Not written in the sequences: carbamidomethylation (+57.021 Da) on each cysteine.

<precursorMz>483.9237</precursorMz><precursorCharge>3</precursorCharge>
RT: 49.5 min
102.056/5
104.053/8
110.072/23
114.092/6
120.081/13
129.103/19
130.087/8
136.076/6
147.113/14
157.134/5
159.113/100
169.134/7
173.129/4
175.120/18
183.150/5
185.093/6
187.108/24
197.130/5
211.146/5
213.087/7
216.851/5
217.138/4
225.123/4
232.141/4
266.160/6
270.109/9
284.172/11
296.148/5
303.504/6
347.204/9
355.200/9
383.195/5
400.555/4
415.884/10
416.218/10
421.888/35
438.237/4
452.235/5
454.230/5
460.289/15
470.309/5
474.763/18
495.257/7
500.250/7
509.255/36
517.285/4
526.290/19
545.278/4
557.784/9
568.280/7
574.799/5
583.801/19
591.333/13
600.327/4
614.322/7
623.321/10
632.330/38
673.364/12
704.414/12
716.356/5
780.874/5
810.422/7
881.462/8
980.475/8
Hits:
#1 SVPDGIAHFLEHK: 0.99
PTMs: none
Chemical formula: C66H100N18O19
Calculated monoisotopic mass: 1448.7412 Da
Error: +5.6 ppm
Matched intensity: 59%
Bonds covered: 7 of 12
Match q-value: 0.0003
Source protein: Pitrilysin family protein (KB449_14310, A0ABT6TH27)
Residues: 59-71
Precursor neutral mass: 1448.749 Da
Peak identities:
mz,ion
147.113,y1 +K
284.172,y2 +H
526.290,y4 +LE
673.364,y5 +F
810.422,y6 +H
881.462,y7 +A
632.330,y11^2
421.888,y11^3
187.108,b2 +SV
583.801,b11^2
129.103,y1-H2O
130.087,y1-NH3
266.160,y2-H2O
517.285,y9-H2O^2
623.321,y11-H2O^2
574.799,b11-H2O^2
159.113,a2
169.134,internal-VP-CO
185.093,internal-PD-CO
197.130,internal-VP
213.087,internal-PD
270.109,internal-PDG
383.195,internal-PDGI
454.230,internal-PDGIA
102.056,imm(E)
110.072,imm(H)
120.081,imm(F)

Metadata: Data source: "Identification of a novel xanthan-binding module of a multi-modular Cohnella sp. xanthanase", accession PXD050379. The biological material was derived from Cohnella sp. Sample details: strain: 56 VKM B-36720; genome: JAZDQE000000000; material: culture supernatant (secretome); extract: in-gel tryptic digest. Digestion enzyme: trypsin. For these measurements the instrument was Q Exactive HF and fragmentation was done by HCD.